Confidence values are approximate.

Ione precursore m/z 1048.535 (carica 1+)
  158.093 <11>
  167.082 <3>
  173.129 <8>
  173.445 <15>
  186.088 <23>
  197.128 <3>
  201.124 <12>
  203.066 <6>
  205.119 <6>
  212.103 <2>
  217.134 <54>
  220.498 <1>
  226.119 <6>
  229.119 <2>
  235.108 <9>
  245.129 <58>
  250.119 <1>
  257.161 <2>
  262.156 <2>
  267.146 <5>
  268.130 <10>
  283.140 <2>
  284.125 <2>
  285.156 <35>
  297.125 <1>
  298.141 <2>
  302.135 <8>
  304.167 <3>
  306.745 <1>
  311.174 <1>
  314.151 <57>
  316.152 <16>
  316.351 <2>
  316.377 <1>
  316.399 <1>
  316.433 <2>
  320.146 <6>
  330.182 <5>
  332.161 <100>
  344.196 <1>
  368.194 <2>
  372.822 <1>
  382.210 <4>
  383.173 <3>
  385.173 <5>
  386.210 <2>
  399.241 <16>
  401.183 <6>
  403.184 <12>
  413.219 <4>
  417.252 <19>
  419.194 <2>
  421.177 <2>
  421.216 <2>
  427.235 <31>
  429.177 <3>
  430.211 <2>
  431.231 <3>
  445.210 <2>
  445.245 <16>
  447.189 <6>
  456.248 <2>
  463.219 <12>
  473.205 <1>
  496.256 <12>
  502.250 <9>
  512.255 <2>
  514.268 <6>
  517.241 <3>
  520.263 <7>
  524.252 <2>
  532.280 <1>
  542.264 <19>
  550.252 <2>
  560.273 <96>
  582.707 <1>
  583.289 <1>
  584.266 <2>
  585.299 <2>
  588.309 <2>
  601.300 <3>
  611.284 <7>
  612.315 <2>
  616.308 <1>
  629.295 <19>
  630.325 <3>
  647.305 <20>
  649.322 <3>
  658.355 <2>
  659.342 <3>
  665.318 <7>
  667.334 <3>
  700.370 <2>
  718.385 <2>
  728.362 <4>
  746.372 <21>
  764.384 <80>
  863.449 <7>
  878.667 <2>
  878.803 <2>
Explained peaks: y2 (205.119), y3 (320.146), y5 (520.263), y6 (667.334), y7 (764.384), y8 (863.449), b2 (186.088), b3 (285.156), b4 (382.210), b6 (616.308), y3-18 (302.135), y5-18 (502.250), y6-18 (649.322), y7-18 (746.372), b5-17 (512.255), a2 (158.093), a3 (257.161), int SLD-18 (298.141), int PFS-18 (314.151), int SLD (316.152), int PFS (332.161), int VPF (344.196), int SLDS (403.184), int VPFS (431.231), int PFSL (445.245), int FSLD (463.219), int PFSLD (560.273), int PFSLDS (647.305)
ID: NAVPFSLDSV (confident, 99%)
PTMs: none; Molecular formula: C47H73N11O16; Monoisotopic mass: 1047.5237 Da; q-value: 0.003; Protein: Renin receptor (ATP6AP2, O75787); Position in protein: 100-109; Protein's organism: Homo sapiens; Precursor neutral mass: 1047.528 Da; Residues the ladder does not order: N1-A2, S9-V10

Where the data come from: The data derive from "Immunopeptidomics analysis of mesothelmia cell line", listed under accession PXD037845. The sample is from Homo sapiens. The peptides were not produced by a protease digestion step. Acquisition instrument: Orbitrap Fusion.